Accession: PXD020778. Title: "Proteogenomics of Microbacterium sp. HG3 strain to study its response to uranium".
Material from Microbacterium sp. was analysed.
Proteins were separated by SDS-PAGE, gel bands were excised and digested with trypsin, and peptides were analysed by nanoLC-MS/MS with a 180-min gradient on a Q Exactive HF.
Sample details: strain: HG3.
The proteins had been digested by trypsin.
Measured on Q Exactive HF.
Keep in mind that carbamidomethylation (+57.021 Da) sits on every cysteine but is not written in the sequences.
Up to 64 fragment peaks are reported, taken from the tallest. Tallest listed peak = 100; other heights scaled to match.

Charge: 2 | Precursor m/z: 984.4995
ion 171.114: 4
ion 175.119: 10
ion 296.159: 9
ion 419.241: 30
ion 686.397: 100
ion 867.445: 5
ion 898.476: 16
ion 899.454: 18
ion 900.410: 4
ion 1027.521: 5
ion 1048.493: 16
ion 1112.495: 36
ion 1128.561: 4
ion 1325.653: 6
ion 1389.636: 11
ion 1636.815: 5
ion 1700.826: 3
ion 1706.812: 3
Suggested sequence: VAPPTINM[Oxidation]TEPDPAVPFR (0.99)
Modifications: oxidation on M8
Formula: C88H138N22O27S
Calculated monoisotopic mass: 1966.9822 Da
Mass error: +1.1 ppm
Matched intensity: 78%
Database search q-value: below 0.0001
Precursor neutral mass: 1966.984 Da
Peak identities:
171.114  b2
175.119  y1
296.159  internal-PPT
419.241  y3
686.397  y6
867.445  y16-CH4SO++
898.476  y8
899.454  y16++
1027.521  y9
1128.561  y10
1325.653  y12-CH4SO
1389.636  y12
1700.826  y15